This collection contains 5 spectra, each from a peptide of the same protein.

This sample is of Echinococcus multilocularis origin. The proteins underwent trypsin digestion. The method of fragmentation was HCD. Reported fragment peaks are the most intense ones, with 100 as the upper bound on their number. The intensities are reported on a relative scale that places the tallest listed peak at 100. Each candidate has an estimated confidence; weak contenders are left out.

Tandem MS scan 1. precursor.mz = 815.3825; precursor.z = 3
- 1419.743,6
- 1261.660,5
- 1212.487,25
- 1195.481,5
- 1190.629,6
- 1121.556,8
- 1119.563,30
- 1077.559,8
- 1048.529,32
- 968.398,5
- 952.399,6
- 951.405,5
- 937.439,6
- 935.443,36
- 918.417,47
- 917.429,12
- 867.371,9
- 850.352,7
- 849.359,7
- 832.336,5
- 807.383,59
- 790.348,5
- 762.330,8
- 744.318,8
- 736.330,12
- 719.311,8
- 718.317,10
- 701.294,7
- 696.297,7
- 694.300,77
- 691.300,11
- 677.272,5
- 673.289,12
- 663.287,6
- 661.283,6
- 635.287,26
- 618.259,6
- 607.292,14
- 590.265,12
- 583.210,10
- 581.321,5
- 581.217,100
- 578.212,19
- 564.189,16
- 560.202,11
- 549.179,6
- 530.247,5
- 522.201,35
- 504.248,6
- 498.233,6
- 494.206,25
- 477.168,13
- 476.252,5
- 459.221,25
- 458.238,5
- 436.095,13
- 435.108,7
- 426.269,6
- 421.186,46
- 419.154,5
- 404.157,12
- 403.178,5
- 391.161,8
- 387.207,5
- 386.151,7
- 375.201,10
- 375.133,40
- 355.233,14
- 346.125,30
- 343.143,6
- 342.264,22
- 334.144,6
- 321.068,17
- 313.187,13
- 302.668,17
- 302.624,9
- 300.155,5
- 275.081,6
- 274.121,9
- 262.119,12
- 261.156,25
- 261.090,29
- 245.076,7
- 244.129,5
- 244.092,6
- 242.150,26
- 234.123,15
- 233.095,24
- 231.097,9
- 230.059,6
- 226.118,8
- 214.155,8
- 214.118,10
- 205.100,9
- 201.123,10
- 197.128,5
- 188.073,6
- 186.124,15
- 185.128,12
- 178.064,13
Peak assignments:
261.16 → y2
421.19 → y3
581.22 → y4
694.30 → y5
807.38 → y6
935.44 → y7
1048.53 → y8
1119.56 → y9
261.09 → b2
375.13 → b3
522.20 → b4
635.29 → b5
736.33 → b6
867.37 → b7
1212.49 → b10
244.13 → y2-NH3
403.18 → y3-H2O
404.16 → y3-NH3
564.19 → y4-NH3
677.27 → y5-NH3
918.42 → y7-NH3
618.26 → b5-NH3
718.32 → b6-H2O
719.31 → b6-NH3
849.36 → b7-H2O
850.35 → b7-NH3
233.10 → a2
494.21 → a4
607.29 → a5
185.13 → int IA
214.16 → int IQ-CO
231.10 → int TE
234.12 → int NF-CO
242.15 → int IQ
244.09 → int EN
245.08 → int ED
262.12 → int NF
274.12 → int LC(+57.02)
275.08 → int C(+57.02)N
300.16 → int DIA
313.19 → int AIQ
321.07 → int C(+57.02)C(+57.02)
334.14 → int TMT
346.13 → int TED
355.23 → int IQL
375.20 → int NFI
387.21 → int LLC(+57.02)
391.16 → int ENF
426.27 → int IAIQ
435.11 → int C(+57.02)C(+57.02)N
476.25 → int NFIT
504.25 → int ENFI
Candidates, best first:
- MENFITMTEDIAIQLLC(+57.02)C(+57.02)NK (0.99)

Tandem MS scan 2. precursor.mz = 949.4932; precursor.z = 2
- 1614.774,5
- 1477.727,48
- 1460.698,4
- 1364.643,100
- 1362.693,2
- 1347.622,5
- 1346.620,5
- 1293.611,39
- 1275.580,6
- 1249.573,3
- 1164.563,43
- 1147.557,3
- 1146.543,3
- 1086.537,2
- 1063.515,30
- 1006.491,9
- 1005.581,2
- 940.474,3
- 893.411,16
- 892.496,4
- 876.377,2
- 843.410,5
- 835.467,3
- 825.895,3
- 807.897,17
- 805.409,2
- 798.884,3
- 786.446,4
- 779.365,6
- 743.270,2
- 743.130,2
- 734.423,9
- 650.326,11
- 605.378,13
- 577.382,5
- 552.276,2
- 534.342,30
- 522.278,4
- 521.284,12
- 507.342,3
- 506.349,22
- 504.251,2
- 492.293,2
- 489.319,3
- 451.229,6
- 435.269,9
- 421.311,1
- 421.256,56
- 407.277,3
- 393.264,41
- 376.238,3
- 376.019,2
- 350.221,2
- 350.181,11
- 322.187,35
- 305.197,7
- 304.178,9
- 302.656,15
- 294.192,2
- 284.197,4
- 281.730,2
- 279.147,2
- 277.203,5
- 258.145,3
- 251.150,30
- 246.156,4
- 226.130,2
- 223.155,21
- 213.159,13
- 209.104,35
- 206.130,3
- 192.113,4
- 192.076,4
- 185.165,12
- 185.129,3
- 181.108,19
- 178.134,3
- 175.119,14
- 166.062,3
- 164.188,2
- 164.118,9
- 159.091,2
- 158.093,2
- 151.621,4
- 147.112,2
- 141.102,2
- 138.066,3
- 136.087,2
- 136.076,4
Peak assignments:
175.12 → y1
246.16 → y2
521.28 → y4
650.33 → y5
779.37 → y6
893.41 → y7
1006.49 → y8
1063.52 → y9
1164.56 → y10
1293.61 → y11
1364.64 → y12
1477.73 → y13
1614.77 → y14
807.90 → y14^2+
843.41 → y15^2+
213.16 → b2
284.20 → b3
421.26 → b4
534.34 → b5
605.38 → b6
734.42 → b7
835.47 → b8
892.50 → b9
1005.58 → b10
158.09 → y1-NH3
504.25 → y4-NH3
876.38 → y7-NH3
1146.54 → y10-H2O
1346.62 → y12-H2O
1347.62 → y12-NH3
1460.70 → y13-NH3
798.88 → y14-H2O^2+
185.17 → a2
393.26 → a4
577.38 → a6
181.11 → int AH-CO
185.13 → int LA
209.10 → int AH
223.16 → int HL-CO
251.15 → int HL
322.19 → int LAH
435.27 → int LAHL
451.23 → int HLAE
Candidates, best first:
- VLAHLAETGINEEQFAR (0.99)

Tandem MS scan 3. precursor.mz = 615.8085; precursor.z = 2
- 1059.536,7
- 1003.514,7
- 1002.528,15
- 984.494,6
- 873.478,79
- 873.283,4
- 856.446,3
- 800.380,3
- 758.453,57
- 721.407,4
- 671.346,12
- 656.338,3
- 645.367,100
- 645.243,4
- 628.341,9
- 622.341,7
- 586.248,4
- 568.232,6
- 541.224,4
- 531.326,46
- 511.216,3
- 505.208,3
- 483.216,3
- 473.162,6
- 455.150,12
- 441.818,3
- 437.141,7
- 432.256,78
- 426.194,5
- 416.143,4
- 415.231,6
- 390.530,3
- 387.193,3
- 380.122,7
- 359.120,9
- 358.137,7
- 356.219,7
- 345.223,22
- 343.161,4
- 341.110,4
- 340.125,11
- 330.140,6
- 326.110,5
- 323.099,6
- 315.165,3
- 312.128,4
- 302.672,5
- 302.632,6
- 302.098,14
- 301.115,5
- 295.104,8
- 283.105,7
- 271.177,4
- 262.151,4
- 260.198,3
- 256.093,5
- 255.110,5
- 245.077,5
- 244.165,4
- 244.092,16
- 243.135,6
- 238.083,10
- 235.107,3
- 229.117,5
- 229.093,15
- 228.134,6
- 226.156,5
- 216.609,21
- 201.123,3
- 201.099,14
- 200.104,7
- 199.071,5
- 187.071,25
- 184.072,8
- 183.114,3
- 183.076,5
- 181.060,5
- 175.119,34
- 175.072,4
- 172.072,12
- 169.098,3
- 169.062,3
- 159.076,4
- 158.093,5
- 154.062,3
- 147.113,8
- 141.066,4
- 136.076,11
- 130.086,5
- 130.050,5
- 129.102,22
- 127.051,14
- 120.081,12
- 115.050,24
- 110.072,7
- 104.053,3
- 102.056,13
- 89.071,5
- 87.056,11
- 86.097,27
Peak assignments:
175.12 → y1
345.22 → y3
432.26 → y4
531.33 → y5
645.37 → y6
758.45 → y7
873.48 → y8
1002.53 → y9
1059.54 → y10
115.05 → b2
172.07 → b3
229.09 → b4
358.14 → b5
473.16 → b6
586.25 → b7
158.09 → y1-NH3
271.18 → y2-NH3
415.23 → y4-NH3
628.34 → y6-NH3
856.45 → y8-NH3
154.06 → b3-H2O
340.13 → b5-H2O
455.15 → b6-H2O
568.23 → b7-H2O
87.06 → a2
201.10 → a4
330.14 → a5
159.08 → int GE-CO
169.06 → int GE-H2O
187.07 → int GE
201.12 → int DL-CO
228.13 → int LN
229.12 → int DL
244.09 → int GGE
245.08 → int ED
301.12 → int GGGE
302.10 → int GED
343.16 → int DLN
359.12 → int GGED
86.10 → imm. L/I
102.06 → imm. E
Candidates, best first:
- GGGGEDLNVSGIR (0.99)

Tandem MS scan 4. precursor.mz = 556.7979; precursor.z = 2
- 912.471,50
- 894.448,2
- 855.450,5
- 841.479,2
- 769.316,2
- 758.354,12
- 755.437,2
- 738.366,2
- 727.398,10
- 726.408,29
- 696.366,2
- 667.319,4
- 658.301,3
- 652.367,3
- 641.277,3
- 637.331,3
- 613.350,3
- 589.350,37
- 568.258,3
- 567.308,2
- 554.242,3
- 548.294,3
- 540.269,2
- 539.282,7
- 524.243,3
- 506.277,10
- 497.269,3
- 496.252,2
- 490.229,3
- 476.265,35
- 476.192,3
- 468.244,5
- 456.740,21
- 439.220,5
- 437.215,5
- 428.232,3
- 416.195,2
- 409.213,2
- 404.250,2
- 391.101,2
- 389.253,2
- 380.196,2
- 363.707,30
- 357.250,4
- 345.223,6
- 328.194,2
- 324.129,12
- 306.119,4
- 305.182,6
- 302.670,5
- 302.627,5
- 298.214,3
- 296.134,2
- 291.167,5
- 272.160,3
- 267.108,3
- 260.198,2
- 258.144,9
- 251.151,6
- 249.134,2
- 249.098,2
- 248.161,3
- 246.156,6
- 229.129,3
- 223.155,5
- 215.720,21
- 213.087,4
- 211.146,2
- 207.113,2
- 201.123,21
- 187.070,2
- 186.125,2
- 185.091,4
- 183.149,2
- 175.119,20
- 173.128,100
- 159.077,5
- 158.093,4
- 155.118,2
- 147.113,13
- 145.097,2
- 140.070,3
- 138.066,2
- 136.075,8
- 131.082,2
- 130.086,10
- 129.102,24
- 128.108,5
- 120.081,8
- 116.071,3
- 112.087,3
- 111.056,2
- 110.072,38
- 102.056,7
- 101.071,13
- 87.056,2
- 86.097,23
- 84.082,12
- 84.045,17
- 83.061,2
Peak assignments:
175.12 → y1
246.16 → y2
345.22 → y3
476.27 → y4
589.35 → y5
726.41 → y6
363.71 → y6^2+
855.45 → y7
428.23 → y7^2+
912.47 → y8
456.74 → y8^2+
506.28 → y9^2+
201.12 → b2
258.14 → b3
524.24 → b5
637.33 → b6
158.09 → y1-NH3
229.13 → y2-NH3
328.19 → y3-NH3
497.27 → y9-H2O^2+
173.13 → a2
496.25 → a5
159.08 → int GE-CO
187.07 → int GE
223.16 → int HL-CO
249.10 → int EH-H2O
251.15 → int HL
267.11 → int EH
306.12 → int GEH-H2O
324.13 → int GEH
437.22 → int GEHL
84.05 → imm. E-H2O
86.10 → imm. L/I
102.06 → imm. E
110.07 → imm. H
112.09 → imm. R-NH3
Candidates, best first:
- TVGEHLMVAR (0.99)
Probable co-eluting peptide: QGTFHSQQTLAYGTK (3+, m/z 556.28): y1 147.11, y2 248.16, y3 305.18, y4 468.24, y5 539.28, y6 652.37

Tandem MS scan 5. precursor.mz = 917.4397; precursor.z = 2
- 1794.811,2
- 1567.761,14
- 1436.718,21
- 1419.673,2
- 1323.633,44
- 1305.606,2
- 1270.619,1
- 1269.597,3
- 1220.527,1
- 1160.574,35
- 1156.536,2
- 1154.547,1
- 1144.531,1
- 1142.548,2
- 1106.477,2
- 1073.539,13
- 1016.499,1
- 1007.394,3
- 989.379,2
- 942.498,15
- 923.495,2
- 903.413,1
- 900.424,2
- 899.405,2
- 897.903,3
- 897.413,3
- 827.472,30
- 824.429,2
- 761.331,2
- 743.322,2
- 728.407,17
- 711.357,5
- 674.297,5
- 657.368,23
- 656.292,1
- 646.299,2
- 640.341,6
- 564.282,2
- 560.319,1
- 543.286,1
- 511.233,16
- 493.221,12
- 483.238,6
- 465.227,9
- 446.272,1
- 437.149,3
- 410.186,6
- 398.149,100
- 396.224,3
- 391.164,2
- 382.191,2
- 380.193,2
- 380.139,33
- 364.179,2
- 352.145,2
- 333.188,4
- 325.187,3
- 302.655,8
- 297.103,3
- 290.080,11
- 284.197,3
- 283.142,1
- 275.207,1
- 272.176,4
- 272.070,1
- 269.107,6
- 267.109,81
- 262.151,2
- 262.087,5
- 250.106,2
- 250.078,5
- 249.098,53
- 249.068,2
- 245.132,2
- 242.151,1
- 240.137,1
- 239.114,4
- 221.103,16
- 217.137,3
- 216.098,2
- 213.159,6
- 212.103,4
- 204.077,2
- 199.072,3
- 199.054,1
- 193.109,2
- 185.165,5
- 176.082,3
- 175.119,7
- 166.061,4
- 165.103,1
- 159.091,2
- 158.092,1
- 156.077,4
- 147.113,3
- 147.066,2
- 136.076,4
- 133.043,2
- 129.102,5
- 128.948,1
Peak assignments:
175.12 → y1
262.15 → y2
333.19 → y3
446.27 → y4
560.32 → y5
657.37 → y6
728.41 → y7
827.47 → y8
942.50 → y9
1073.54 → y10
1160.57 → y11
1323.63 → y12
1436.72 → y13
1567.76 → y14
267.11 → b2
398.15 → b3
511.23 → b4
674.30 → b5
761.33 → b6
1007.39 → b8
158.09 → y1-NH3
543.29 → y5-NH3
640.34 → y6-NH3
249.10 → b2-H2O
380.14 → b3-H2O
493.22 → b4-H2O
656.29 → b5-H2O
743.32 → b6-H2O
989.38 → b8-H2O
239.11 → a2
483.24 → a4
646.30 → a5
212.10 → int PN
217.14 → int MI-CO
245.13 → int MI
269.11 → int HM
283.14 → int APN
325.19 → int PNL
382.19 → int HMI
396.22 → int APNL
136.08 → imm. Y
Candidates, best first:
- EHMIYSMDVAPNLASR (0.90)

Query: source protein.
Cytochrome b c1 complex subunit 2 (EmuJ_000091700, A0A087VYA3).

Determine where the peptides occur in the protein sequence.
EHMIYSMDVAPNLASR (117-132), TVGEHLMVAR (359-368), VLAHLAETGINEEQFAR (370-386), MENFITMTEDIAIQLLCCNK (399-418), GGGGEDLNVSGIR (419-431).

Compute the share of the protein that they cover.
Coverage = 76/482 residues = 16%.